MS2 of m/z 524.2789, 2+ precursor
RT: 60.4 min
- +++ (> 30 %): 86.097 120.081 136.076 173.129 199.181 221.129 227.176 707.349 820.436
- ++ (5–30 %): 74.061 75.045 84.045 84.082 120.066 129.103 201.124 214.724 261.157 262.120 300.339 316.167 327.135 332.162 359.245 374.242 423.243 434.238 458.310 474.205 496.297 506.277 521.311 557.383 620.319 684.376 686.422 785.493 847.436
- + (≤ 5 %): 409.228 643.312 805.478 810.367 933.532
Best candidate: SLYYFLNK
Assignment confidence: 99%
Lower-ranked matches: n/a
Chemical formula: C52H74N10O13 | Cleavages seen: 5 of 7 | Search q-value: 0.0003 | From protein: Uncharacterized protein (PF3D7_1013300, Q8IJR2) | Protein's organism: Plasmodium falciparum | Residues the ladder does not order: S1-L2, N7-K8
Annotation: {"Imm-K-NH3": 84.082, "Imm-L/I": 86.097, "Imm-F": 120.081, "y(1)-H2O": 129.103, "Imm-Y": 136.076, "a(2)": 173.129, "b(2)": 201.124, "y(2)": 261.157, "internal YY": 327.135, "y(3)": 374.242, "internal YYF": 474.205, "y(4)": 521.311, "y(5)": 684.376, "y(6)": 847.436}

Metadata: Organism of origin: Plasmodium falciparum 3D7. The sample: strain: 3D7. Proteolysis: trypsin. How were the spectra acquired? On Q Exactive HF-X, using HCD.